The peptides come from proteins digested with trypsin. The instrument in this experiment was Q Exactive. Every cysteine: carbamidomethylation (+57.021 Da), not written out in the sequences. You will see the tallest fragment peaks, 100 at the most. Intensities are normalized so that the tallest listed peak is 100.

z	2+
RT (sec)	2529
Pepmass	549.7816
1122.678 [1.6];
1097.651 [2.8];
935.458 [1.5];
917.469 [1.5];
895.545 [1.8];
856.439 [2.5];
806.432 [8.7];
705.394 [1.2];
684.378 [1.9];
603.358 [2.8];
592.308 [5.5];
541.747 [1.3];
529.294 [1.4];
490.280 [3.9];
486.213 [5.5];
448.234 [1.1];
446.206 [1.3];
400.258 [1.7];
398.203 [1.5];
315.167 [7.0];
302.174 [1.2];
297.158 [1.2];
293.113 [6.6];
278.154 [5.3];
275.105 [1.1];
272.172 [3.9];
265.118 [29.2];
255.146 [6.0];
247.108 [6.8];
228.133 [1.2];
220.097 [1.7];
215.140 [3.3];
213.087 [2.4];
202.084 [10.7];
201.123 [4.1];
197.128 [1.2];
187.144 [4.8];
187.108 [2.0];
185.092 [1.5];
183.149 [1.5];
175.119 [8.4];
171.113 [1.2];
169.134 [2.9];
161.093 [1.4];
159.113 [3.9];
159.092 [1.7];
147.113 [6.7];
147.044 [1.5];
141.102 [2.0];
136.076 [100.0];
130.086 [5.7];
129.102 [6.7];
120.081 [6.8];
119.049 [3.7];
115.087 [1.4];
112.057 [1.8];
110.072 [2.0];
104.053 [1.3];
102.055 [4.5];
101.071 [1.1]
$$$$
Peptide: YETLAN(+0.98)KMK
Certainty: 90%
Not ruled out: none
Formula: C48H79N11O16S | Mass error: +5.4 ppm | Explained intensity: 64% | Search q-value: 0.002 | Neutral mass: 1097.549 Da
Ions assigned:
136.076	immonium Y
265.118	a2
806.432	y7
315.167	internal AN(+0.98)K
129.102	y1-H2O
147.113	y1
293.113	b2
130.086	y1-NH3
592.308	y5
278.154	y2
187.144	internal TL-CO
102.055	immonium E
215.140	internal TL
917.469	y8-H2O
104.053	immonium M
446.206	internal AN(+0.98)KM
705.394	y6
197.128	internal TL-H2O
275.105	b2-H2O